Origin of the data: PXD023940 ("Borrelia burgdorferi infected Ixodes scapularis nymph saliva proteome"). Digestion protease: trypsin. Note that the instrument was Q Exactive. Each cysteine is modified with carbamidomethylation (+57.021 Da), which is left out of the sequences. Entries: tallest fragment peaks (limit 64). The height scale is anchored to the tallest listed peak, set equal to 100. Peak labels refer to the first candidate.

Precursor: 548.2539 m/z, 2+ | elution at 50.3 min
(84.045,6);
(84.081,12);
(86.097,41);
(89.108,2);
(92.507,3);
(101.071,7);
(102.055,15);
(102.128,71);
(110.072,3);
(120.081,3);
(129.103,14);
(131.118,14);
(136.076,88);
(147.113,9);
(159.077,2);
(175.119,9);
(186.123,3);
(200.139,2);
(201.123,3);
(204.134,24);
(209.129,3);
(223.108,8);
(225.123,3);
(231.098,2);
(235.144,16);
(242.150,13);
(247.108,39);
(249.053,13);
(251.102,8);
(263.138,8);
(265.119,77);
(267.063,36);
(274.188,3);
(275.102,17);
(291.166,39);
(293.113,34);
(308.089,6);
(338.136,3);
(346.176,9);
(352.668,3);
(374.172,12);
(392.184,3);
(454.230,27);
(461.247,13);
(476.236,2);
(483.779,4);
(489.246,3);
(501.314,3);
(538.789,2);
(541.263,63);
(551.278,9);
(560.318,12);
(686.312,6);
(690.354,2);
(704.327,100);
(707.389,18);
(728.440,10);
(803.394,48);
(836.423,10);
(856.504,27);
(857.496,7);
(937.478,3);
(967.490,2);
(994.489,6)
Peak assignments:
E-18 immonium	84.045
K-17 immonium	84.081
a1	102.055
y1-18	129.103
Y immonium	136.076
y1	147.113
y2-18	186.123
y2	204.134
int(YS-28)	223.108
int(YV-28)	235.144
int(YS)	251.102
int(YV)	263.138
a2	265.119
b2-18	275.102
y3	291.166
b2	293.113
int(SYS)	338.136
y6^2	352.668
b3-18	374.172
b3	392.184
y4	454.230
y5	541.263
y6-18	686.312
y6	704.327
y7	803.394
Peptide call: EYVYSYSGK [0.99]
Mods: none
Chemical formula: C51H70N10O17
Calculated monoisotopic mass: 1094.4920 Da
Precursor error: +1.1 ppm
Share of listed intensity explained: 60%
Cleavages seen: 7 of 8
Source protein: Putative vitellogenin-2 (A0A4D5RIF2)
Protein positions: 23-31
Taxon: Ixodes scapularis
Precursor neutral mass: 1094.493 Da
Residues the ladder does not order: E1-Y2